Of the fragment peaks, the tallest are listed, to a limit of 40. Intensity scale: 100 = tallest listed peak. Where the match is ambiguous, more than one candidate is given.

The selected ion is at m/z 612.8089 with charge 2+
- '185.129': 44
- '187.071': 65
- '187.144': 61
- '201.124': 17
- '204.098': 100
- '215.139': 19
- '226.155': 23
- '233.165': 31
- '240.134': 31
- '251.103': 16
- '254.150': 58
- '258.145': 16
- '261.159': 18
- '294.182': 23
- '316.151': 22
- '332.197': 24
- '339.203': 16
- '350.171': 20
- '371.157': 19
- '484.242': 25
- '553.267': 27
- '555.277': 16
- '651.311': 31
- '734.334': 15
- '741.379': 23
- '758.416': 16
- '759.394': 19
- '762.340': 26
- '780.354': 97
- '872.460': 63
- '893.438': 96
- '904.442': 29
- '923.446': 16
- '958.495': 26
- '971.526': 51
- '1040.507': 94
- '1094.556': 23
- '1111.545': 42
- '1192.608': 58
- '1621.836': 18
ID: AVSVSDLSYVAN (0.90)
Modified residues: none
Theoretical neutral mass: 1223.6034 Da
Precursor mass error: -0.1 ppm
Matched intensity: 26%
Bond coverage: 4 of 11
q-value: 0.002
Protein's organism: Saccharomyces cerevisiae
Stretches of unproven order: A1-S3, V4-L7, Y9-V10, A11-N12
Fragment annotation:
* 204.10 = y2
* 187.07 = y2-17
* 240.13 = b3-18
* 904.44 = b9-18
* 553.27 = y5
* 741.38 = b8-18
* 316.15 = int SDL
* 350.17 = int SYV
* 759.39 = b8
* 339.20 = b4-18
* 258.15 = b3

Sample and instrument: The sample originates from Saccharomyces cerevisiae. Proteins were proteolysed with trypsin. What were the spectra measured on? Orbitrap Fusion Lumos. Multiply charged fragments may be listed at their singly charged m/z, since the data were charge-deconvoluted.